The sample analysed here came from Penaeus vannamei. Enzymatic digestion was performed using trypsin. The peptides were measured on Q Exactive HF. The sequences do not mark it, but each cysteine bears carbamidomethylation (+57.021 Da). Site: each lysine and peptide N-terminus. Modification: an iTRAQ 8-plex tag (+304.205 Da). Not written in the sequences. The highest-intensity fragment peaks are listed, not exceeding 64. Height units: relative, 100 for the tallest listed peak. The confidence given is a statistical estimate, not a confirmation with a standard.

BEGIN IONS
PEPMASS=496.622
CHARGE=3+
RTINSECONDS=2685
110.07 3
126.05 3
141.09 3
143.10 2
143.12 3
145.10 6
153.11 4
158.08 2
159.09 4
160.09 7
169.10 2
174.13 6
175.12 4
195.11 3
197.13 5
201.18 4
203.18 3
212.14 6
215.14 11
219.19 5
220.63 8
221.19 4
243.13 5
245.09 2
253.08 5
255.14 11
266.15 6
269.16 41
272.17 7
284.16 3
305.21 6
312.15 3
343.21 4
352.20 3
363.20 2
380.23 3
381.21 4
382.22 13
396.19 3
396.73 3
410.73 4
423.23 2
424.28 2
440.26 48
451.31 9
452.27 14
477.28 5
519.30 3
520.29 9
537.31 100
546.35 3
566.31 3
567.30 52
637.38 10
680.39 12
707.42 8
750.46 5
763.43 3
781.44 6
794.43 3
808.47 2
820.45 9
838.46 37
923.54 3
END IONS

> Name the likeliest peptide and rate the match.
FDLTGIPPAPR [99%]

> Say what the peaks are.
mz,ion
169.10,int. PA
175.12,y1
195.11,int. PP
197.13,int. LT-H2O
215.14,int. LT
220.63,y4^2+
255.14,y2-NH3
266.15,int. PPA
269.16,y5^2+
272.17,y2
343.21,y3
363.20,int. PPAP
423.23,y4-NH3
424.28,a1
440.26,y4
452.27,b1
520.29,y5-NH3
537.31,y5
567.30,b2
680.39,b3
707.42,y7
763.43,b4-H2O
781.44,b4
808.47,y8
820.45,b5-H2O
838.46,b5

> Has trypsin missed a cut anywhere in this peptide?
There are none.

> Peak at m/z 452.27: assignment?
m/z 452.27 is b1: the first residue (F), charge 1+.